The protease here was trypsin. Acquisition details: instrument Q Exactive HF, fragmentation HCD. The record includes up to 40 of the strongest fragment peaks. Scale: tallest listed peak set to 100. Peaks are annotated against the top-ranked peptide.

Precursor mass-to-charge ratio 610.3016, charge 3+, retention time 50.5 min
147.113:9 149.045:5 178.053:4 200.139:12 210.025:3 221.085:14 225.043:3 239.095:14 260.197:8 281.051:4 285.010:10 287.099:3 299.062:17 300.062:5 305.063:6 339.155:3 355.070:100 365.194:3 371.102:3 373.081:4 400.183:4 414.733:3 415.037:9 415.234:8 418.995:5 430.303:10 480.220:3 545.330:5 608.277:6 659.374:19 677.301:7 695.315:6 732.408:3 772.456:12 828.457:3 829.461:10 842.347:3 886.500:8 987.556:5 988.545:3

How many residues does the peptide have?
A total of 16 residues.

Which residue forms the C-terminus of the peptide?
Lysine (K).

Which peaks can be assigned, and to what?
{"147.113": "y1 +K", "260.197": "y2 +L", "430.303": "y4 +GL", "545.330": "y5 +D", "659.374": "y6 +N", "772.456": "y7 +I", "886.500": "y8 +N", "987.556": "y9 +T", "365.194": "b3 +NIH", "480.220": "b4 +D", "608.277": "b5 +Q", "695.315": "b6 +S", "842.347": "b7 +M(+15.99)", "677.301": "b6-H2O", "339.155": "b6-H2O^2", "200.139": "a2", "287.099": "int NDG", "400.183": "int INDG"}

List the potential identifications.
NIHDQSM(+15.99)TNINDGLLK
Confidence in the match: 99%

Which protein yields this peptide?
Inter-alpha-trypsin inhibitor heavy chain H3 (Itih3, Q61704), residues 353 to 368.

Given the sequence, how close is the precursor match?
m/z calculated: 610.3001. Resulting error: +2.4 ppm.

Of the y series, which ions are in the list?
y1, y2, y4, y5, y6, y7, y8 and y9.